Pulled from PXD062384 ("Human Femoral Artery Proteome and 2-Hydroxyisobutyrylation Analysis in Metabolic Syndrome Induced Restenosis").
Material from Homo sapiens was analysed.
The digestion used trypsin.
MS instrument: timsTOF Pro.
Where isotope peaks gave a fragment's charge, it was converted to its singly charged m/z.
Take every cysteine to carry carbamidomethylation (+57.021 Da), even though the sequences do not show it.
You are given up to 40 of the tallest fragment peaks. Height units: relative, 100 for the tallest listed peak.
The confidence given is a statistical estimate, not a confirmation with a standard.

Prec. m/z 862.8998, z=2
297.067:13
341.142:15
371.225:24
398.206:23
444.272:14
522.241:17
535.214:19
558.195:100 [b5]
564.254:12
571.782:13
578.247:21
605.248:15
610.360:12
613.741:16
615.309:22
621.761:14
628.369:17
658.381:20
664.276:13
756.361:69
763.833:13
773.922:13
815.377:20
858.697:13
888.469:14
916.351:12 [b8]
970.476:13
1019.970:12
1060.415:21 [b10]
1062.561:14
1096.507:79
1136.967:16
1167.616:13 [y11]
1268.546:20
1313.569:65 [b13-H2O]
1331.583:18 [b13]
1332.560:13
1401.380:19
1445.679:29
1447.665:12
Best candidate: GCPNEPNFGSLSALVY
Posterior probability: 0.70
Alternatives: something else (confidence 0.30)
Neutral mass: 1723.785 Da